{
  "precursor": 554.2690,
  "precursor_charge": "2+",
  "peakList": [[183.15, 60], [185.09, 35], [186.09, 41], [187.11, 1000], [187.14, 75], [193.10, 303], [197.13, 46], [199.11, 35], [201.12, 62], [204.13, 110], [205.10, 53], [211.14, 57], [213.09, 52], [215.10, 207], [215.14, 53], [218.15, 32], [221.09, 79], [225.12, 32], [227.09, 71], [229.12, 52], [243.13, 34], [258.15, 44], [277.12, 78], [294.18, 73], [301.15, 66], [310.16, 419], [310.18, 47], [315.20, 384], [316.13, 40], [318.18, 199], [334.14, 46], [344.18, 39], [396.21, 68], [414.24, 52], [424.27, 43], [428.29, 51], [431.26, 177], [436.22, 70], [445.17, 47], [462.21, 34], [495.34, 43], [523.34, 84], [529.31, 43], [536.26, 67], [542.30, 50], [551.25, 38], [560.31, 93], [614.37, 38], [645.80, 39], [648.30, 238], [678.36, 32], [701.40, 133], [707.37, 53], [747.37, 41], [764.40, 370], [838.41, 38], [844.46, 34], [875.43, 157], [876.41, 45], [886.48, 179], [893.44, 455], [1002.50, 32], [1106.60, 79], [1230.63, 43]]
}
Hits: {"DVEGFELNGK": "very strong, 99%"}
Molecular formula: C48H74N12O18 | Calculated mass: 1106.5244 Da | Precursor error: -0.9 ppm | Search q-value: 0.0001 | Source protein: 5'-3' exoribonuclease 2 (RAT1, Q02792) | Position in protein: 816-825 | Observed mass: 1106.523 Da
Peak labels:
* 204.13 = y2
* 318.18 = y3
* 431.26 = y4
* 560.31 = y5
* 707.37 = y6
* 764.40 = y7
* 893.44 = y8
* 215.10 = b2
* 301.15 = y3-NH3
* 414.24 = y4-NH3
* 542.30 = y5-H2O
* 747.37 = y7-NH3
* 875.43 = y8-H2O
* 876.41 = y8-NH3
* 187.11 = a2
* 201.12 = int(VE-CO)
* 205.10 = int(GF)
* 215.14 = int(EL-CO)
* 225.12 = int(EL-H2O)
* 229.12 = int(VE)
* 243.13 = int(EL)
* 316.13 = int(EGF-H2O)
* 334.14 = int(EGF)

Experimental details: The sample was prepared from Saccharomyces cerevisiae. Experimental condition: material: affinity pull-down eluate. Proteolytic enzyme: trypsin. Data acquired on Orbitrap Fusion Lumos. Fragments with a clear isotope pattern were recalculated as singly charged ions.